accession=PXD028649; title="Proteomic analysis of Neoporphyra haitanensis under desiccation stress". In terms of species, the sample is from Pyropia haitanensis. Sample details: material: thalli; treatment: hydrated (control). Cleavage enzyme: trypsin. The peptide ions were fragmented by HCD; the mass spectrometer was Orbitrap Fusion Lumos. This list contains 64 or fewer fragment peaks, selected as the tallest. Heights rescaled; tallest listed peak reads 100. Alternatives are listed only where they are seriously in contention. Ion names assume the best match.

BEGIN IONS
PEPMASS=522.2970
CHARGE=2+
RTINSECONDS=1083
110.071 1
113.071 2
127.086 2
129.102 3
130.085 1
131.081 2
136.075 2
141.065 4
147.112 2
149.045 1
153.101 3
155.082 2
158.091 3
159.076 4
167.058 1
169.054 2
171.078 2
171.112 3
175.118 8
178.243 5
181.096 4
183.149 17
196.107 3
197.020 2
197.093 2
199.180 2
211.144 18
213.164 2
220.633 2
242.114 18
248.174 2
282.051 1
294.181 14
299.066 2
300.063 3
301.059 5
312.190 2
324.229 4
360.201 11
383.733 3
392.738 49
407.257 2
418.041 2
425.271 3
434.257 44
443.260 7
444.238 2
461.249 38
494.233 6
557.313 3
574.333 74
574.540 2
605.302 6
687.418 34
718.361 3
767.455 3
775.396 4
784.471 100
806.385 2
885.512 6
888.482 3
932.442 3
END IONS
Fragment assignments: y(1) at 175.118, y(3) at 360.201, y(4) at 461.249, y(5) at 574.333, y(6) at 687.418, y(7) at 784.471, y(7)(2+) at 392.738, y(8) at 885.512, y(8)(2+) at 443.260, b(2) at 159.076, y(1)-NH3 at 158.091, y(5)-NH3 at 557.313, y(7)-H2O(2+) at 383.733, y(8)-H2O(2+) at 434.257, b(2)-H2O at 141.065, b(3)-H2O at 242.114, a(2) at 131.081, int. PL-CO at 183.149, int. PL at 211.144, int. TPL-H2O at 294.181, int. TPL at 312.190, int. PLL at 324.229
ID: ASTPLLTGQR - near certain
Mods: none | Molecular formula: C44H78N14O15 | Intensity explained: 82% | Bonds covered: 7 of 9 | Residues the ladder does not order: A1-S2, G8-Q9